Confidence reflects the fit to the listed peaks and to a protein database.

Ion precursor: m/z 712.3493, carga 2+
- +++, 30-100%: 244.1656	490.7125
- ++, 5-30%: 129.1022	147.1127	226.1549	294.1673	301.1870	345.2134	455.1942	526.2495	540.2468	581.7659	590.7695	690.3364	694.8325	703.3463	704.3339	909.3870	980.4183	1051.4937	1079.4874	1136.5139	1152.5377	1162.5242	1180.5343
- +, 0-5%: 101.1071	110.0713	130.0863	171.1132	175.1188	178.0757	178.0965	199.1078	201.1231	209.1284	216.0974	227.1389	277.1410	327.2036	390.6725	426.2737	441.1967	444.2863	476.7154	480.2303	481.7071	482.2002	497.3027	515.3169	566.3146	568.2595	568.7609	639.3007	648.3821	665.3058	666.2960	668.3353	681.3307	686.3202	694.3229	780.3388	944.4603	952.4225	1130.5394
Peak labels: 147.1127: y1 | 244.1656: y2 | 345.2134: y3 | 444.2863: y4 | 515.3169: y5 | 944.4603: y9 | 1130.5394: y11 | 294.1673: b2 | 480.2303: b4 | 666.2960: b6 | 780.3388: b7 | 390.6725: b7++ | 909.3870: b8 | 455.1942: b8++ | 980.4183: b9 | 490.7125: b9++ | 1079.4874: b10 | 540.2468: b10++ | 1180.5343: b11 | 590.7695: b11++ | 639.3007: b12++ | 129.1022: y1-H2O | 130.0863: y1-NH3 | 226.1549: y2-H2O | 227.1389: y2-NH3 | 327.2036: y3-H2O | 426.2737: y4-H2O | 277.1410: b2-NH3 | 481.7071: b9-H2O++ | 482.2002: b9-NH3++ | 1162.5242: b11-H2O | 581.7659: b11-H2O++ | 952.4225: a9 | 1051.4937: a10 | 1152.5377: a11 | 703.3463: parent-H2O++ | 171.1132: internal AV | 199.1078: internal TP | 201.1231: internal VT | 101.1071: Imm-K | 110.0713: Imm-H
Possible identities:
  HRGEGENEAVTPK (very high)
Elemental formula: C58H94N20O22; Error: -0.8 ppm; Intensity explained: 84%; Cleavages seen: 9 of 12; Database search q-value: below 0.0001; Protein match: Reticulon-1 (RTN1, Q16799); Position in protein: 24-36; Order not fixed by the main ion series: H1-R2, G3-E4, G5-E6

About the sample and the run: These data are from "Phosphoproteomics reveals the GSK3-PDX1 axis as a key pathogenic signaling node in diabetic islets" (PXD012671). The study's record names Homo sapiens and Mus musculus. Experimental condition: material: pancreatic islets. The protease here was trypsin. Fragmentation was carried out by HCD, with Q Exactive as the instrument.